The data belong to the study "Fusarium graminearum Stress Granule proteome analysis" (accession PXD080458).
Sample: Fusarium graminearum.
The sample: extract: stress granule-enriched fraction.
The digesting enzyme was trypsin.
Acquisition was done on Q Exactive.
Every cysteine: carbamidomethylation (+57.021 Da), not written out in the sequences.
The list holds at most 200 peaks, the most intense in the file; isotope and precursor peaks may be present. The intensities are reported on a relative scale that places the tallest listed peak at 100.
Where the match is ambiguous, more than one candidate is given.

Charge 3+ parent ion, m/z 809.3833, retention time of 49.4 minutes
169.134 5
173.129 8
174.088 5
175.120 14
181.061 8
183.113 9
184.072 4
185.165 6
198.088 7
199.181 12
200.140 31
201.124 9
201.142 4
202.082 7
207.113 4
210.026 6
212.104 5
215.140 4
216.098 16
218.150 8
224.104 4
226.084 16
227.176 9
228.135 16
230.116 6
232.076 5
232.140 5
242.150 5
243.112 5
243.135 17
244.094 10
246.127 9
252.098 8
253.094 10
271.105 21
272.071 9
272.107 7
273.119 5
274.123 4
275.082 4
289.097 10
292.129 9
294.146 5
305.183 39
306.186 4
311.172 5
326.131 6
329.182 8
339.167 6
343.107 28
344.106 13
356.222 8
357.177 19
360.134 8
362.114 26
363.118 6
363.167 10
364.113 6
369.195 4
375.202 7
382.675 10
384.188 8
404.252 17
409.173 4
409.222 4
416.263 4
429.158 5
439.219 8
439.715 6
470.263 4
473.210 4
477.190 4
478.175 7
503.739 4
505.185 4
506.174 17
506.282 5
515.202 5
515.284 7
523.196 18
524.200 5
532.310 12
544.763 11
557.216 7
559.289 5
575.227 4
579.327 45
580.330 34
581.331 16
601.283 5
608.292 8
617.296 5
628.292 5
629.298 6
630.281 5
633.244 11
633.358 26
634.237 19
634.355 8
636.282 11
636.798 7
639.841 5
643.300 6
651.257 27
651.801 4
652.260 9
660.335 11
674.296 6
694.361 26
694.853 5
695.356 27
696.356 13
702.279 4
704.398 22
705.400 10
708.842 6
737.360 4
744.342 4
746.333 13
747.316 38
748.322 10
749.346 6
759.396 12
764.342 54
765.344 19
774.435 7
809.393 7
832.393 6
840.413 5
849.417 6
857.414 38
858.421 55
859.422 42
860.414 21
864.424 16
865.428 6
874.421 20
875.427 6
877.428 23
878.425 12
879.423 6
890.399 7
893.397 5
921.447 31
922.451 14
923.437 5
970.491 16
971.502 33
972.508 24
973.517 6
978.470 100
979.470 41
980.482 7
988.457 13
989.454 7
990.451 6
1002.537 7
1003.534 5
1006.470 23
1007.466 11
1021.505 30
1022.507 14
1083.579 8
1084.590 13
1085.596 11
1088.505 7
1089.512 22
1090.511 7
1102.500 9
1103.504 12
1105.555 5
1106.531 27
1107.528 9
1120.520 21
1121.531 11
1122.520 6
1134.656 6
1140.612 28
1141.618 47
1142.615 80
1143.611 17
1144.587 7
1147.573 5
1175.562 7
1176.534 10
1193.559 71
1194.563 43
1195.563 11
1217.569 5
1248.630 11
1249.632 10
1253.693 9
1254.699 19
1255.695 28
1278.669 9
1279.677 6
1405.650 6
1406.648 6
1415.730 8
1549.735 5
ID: QCAYQLLENISQGGCATQVSAK, probability 99%
Mods: only the fixed ones
Mass error: -3.5 ppm
Explained intensity: 50%
From protein: 18S rRNA biogenesis protein RCL1 (FUG_LOCUS257776, A0A2H3GC74)
Species: Gibberella zeae
Order taken from the database: Q1-C2, A21-K22
Fragment matches:
* 218.150 = y2
* 305.183 = y3
* 404.252 = y4
* 532.310 = y5
* 633.358 = y6
* 704.398 = y7
* 864.424 = y8
* 921.447 = y9
* 978.470 = y10
* 1106.531 = y11
* 1193.559 = y12
* 1549.735 = y15
* 289.097 = b2
* 360.134 = b3
* 523.196 = b4
* 651.257 = b5
* 764.342 = b6
* 877.428 = b7
* 1006.470 = b8
* 1120.520 = b9
* 200.140 = y2-H2O
* 201.124 = y2-NH3
* 515.284 = y5-NH3
* 1088.505 = y11-H2O
* 1089.512 = y11-NH3
* 544.763 = y11-H2O^2
* 1175.562 = y12-H2O
* 1176.534 = y12-NH3
* 272.071 = b2-NH3
* 343.107 = b3-NH3
* 505.185 = b4-H2O
* 506.174 = b4-NH3
* 633.244 = b5-H2O
* 634.237 = b5-NH3
* 746.333 = b6-H2O
* 747.316 = b6-NH3
* 988.457 = b8-H2O
* 1102.500 = b9-H2O
* 809.393 = prec^3
* 198.088 = internal SQ-H2O
* 199.181 = internal LL-CO
* 212.104 = internal TQ-H2O
* 215.140 = internal LE-CO
* 216.098 = internal SQ
* 226.084 = internal EN-H2O
* 227.176 = internal LL
* 228.135 = internal NI
* 230.116 = internal TQ
* 232.076 = internal CA
* 242.150 = internal QL
* 243.112 = internal QGG
* 243.135 = internal LE
* 244.094 = internal EN
* 273.119 = internal SQG
* 275.082 = internal GGC
* 292.129 = internal YQ
* 311.172 = internal ISQ-H2O
* 329.182 = internal ISQ
* 339.167 = internal LEN-H2O
* 356.222 = internal LLE
* 357.177 = internal LEN
* 363.167 = internal AYQ
* 470.263 = internal LLEN
* 201.142 = y2-H2O isotope
* 306.186 = y3 isotope
* 524.200 = b4 isotope
* 634.355 = y6 isotope
* 652.260 = b5 isotope
* 705.400 = y7 isotope
* 748.322 = b6-NH3 isotope
* 765.344 = b6 isotope
* 865.428 = y8 isotope
* 878.425 = b7 isotope
* 879.423 = b7 2nd isotope
* 922.451 = y9 isotope
* 979.470 = y10 isotope
* 980.482 = y10 2nd isotope
* 989.454 = b8-H2O isotope
* 990.451 = b8-H2O 2nd isotope
* 1007.466 = b8 isotope
* 1090.511 = y11-NH3 isotope
* 1107.528 = y11 isotope
* 1121.531 = b9 isotope
* 1194.563 = y12 isotope
* 1195.563 = y12 2nd isotope